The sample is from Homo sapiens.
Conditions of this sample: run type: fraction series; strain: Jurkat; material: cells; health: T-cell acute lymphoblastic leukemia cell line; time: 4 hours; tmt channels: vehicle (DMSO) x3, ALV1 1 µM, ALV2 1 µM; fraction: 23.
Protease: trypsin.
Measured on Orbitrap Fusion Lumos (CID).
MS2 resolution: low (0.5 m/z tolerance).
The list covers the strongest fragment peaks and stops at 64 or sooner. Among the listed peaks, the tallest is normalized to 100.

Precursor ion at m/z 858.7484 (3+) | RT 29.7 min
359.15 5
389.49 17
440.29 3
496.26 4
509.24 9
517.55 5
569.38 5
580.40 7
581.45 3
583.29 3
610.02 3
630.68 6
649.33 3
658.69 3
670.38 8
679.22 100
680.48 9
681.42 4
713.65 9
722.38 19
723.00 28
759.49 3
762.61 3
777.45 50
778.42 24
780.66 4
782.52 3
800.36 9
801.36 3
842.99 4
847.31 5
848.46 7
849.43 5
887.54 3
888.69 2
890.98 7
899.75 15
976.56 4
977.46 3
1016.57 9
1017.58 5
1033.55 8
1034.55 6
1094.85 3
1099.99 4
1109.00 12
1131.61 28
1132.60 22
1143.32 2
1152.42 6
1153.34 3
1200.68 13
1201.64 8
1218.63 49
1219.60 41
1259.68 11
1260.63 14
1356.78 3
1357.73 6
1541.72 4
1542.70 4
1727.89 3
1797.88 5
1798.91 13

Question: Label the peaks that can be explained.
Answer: 359.15 y3 +SPR, 496.26 y4 +H, 583.29 y5 +S, 680.48 y6 +P, 777.45 y7 +P, 389.49 y7^2+, 848.46 y8 +A, 976.56 y9 +Q, 1033.55 y10 +G, 517.55 y10^2+, 1259.68 y12 +PE, 1356.78 y13 +P, 679.22 y13^2+, 722.38 y14^2+ +S, 440.29 b2 +(tmt)-PL, 569.38 b3 +E, 887.54 b7, 1016.57 b8 +E, 1131.61 b9 +D, 1218.63 b10 +S, 1797.88 b16, 899.75 b16^2+, 1109.00 b20^2+, 759.49 y7-H2O, 782.52 b6-H2O, 649.33 b11-H2O^2+, 762.61 b13-H2O^2+, 713.65 y14-H2O^2+ or b5, 800.36 b6 or b14^2+, 1200.68 b22^2+ or b10-H2O, 681.42 y6 iso1, 778.42 y7 iso1, 888.69 b7 iso1, 1017.58 b8 iso1, 1034.55 y10 iso1, 1132.60 b9 iso1, 1219.60 b10 iso1

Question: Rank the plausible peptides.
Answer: (tmt)-PLEGSSSEDSPPEGQAPPSHSPR 99%

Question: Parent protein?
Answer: General transcription factor 3C polypeptide 1 (GTF3C1, Q12789), residues 1836 to 1858.